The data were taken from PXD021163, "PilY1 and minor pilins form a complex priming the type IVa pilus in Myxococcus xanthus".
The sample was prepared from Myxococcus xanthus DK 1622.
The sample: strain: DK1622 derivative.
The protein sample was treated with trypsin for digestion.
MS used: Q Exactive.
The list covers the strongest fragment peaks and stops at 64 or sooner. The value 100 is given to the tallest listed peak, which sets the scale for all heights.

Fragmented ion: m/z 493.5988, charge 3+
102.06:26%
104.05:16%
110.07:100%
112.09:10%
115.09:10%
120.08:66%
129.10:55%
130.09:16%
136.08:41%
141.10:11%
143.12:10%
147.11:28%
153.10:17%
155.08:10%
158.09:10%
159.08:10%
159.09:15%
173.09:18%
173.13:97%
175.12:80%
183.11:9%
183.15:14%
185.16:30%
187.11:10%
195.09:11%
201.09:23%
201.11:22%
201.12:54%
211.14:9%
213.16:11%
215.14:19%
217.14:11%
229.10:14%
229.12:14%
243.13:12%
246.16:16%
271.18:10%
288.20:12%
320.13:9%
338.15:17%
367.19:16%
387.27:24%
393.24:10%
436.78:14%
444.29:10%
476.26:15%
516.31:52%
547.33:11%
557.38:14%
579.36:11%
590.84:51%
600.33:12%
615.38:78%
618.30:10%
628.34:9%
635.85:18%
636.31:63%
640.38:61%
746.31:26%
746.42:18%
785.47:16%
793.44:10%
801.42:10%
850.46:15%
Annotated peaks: 175.12 y1 | 288.20 y2 | 387.27 y3 | 516.31 y4 | 615.38 y5 | 746.42 y6 | 201.09 b2 | 338.15 b3 | 636.31 b6 | 367.19 b7(2+) | 158.09 y1-NH3 | 271.18 y2-NH3 | 320.13 b3-H2O | 618.30 b6-H2O | 102.06 a1 | 173.09 a2 | 104.05 Imm-M | 110.07 Imm-H | 112.09 Imm-R-NH3
Shortlist:
1. EAHLGQPMVEVLR - almost certain, 99%
Mods: none | Molecular formula: C64H107N19O19S | Theoretical neutral mass: 1477.7711 Da | Bonds covered: 9 of 12 | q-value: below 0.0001 | Protein match: histidine kinase (MXAN_6971, Q1CWY7) | Neutral mass: 1477.775 Da